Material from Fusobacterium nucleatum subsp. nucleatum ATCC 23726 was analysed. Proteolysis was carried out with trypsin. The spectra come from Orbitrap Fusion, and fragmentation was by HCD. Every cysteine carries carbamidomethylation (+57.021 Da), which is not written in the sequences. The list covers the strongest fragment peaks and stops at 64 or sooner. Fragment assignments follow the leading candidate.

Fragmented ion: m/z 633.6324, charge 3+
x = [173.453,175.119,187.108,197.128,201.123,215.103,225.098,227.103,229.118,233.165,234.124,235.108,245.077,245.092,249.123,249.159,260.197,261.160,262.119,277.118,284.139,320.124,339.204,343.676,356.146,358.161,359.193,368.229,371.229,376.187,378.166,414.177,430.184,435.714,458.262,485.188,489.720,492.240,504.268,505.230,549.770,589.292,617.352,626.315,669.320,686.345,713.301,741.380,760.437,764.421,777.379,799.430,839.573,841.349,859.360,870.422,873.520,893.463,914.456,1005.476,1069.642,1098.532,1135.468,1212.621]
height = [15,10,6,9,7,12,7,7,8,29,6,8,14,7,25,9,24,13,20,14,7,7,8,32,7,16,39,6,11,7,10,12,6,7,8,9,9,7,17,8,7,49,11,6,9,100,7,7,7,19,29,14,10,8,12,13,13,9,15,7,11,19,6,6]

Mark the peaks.
260.20 = y2 +IK; 504.27 = y4 +DE; 617.35 = y5 +I; 764.42 = y6 +F; 893.46 = y7 +E; 277.12 = b2 +FE; 414.18 = b3 +H; 859.36 = b7; 430.18 = b7++; 1135.47 = b9 +FE; 371.23 = y3-H2O; 841.35 = b7-H2O; 249.12 = a2

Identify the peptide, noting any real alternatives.
FEHSDKDFEFIDEIK (firm)
Looks chimeric with: KKEPEEEIDIPPWMR, charge 3, m/z 632.99; its peaks: 175.12 = y1; 492.24 = y3; 589.29 = y4; 686.35 = y5; 741.38 = b6; 799.43 = y6; 870.42 = b7; 914.46 = y7; 1098.53 = b9